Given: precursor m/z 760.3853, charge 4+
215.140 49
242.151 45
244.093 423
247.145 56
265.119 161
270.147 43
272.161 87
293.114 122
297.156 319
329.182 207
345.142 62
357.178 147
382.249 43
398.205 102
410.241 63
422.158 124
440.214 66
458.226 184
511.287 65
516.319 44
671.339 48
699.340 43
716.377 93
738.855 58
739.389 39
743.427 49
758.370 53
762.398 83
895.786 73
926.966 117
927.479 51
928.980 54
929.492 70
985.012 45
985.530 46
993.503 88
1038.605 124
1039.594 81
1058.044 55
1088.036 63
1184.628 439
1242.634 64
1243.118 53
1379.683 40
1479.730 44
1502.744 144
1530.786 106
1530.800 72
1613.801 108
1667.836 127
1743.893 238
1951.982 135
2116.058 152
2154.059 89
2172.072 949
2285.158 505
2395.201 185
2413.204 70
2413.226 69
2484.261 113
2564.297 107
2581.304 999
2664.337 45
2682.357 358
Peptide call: DAGITPAQIGYVNAHGTSTPAGDKAEAQAVK (confidence 90%)
Modifications: none
Chemical formula: C130H208N38O46
Error: +0.5 ppm
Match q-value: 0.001
Observed mass: 3037.512 Da
Ion assignments:
  516.319 y5+
  1184.628 y12+
  1530.786 y16+
  1667.836 y17+ +H
  926.966 y19++ +NA
  1058.044 y21++ +YV
  2172.072 y22+ +G
  2285.158 y23+ +I
  762.398 y23+++
  2413.204 y24+ +Q
  2484.261 y25+ +A
  1242.634 y25++
  2581.304 y26+ +P
  2682.357 y27+ +T
  244.093 b3+ +DAG
  357.178 b4+ +I
  458.226 b5+ +T
  1951.982 b20+
  2154.059 y22-H2O+
  2395.201 y24-H2O+
  2564.297 y26-NH3+
  2664.337 y27-H2O+
  440.214 b5-H2O+
  329.182 a4+
  215.140 internal-IT
  242.151 internal-QI
  270.147 internal-TPA
  272.161 internal-GIT
  297.156 internal-PAQ
  398.205 internal-TPAQ
  410.241 internal-PAQI

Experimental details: Source species: Enterobacter cloacae. Sample conditions: strain: ATCC 23355; material: cell lysate; extract: streptavidin enrichment of click-labelled proteins. Proteins were proteolysed with trypsin. For these measurements the instrument was Q Exactive Plus. Peaks come from MaxQuant's processed lists, in which most multiply charged fragments are given as 1+.